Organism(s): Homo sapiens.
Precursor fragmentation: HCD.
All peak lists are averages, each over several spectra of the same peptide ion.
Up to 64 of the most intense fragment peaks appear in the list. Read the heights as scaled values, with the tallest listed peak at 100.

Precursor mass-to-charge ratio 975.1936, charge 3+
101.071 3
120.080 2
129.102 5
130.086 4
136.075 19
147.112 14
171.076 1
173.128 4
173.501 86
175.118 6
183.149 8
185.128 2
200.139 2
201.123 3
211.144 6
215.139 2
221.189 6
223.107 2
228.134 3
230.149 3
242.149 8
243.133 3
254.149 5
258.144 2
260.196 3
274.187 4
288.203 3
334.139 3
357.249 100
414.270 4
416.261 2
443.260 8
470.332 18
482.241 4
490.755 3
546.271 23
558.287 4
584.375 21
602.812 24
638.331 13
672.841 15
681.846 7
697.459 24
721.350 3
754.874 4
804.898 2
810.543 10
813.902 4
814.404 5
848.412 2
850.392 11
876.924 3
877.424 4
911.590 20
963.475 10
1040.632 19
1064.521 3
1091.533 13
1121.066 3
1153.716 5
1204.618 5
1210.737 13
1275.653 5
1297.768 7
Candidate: NSIKDYELQLASYTSGLETLLNIPIK (near certain)
PTMs: none
Calculated monoisotopic mass: 2922.5590 Da
Matched intensity: 78%
Cleavages seen: 21 of 25
Protein: Desmoplakin (DSP, P15924)
Residues: 956-981
Protein's organism: Homo sapiens
Peak annotations:
357.249 y3
602.812 b10++
697.459 y6
546.271 b9++
584.375 y5
911.590 y8
1040.632 y9
136.075 imm(Y)
470.332 y4
672.841 b12-H2O++
147.112 y1
1210.737 y11
638.331 b11++
1091.533 b9
850.392 b7
810.543 y7
963.475 b8
183.149 internal-IP-CO
242.149 internal-LQ
443.260 b4
681.846 b12++
1297.768 y12
211.144 internal-IP
1275.653 b11
1204.618 b10
1153.716 y10
814.404 b14++ 13C
129.102 y1-H2O
877.424 b16-H2O++ 13C
813.902 b14++
173.128 internal-SI-CO
482.241 b8++
558.287 b5
130.086 y1-NH3
876.924 b16-H2O++
101.071 imm(Q)
228.134 internal-LN
721.350 b6
243.133 internal-EL
201.123 internal-SI
260.196 y2
185.128 internal-LA
258.144 internal-SGL
804.898 b14-H2O++
215.139 internal-TL
848.412 b15-H2O++
200.139 internal-LN-CO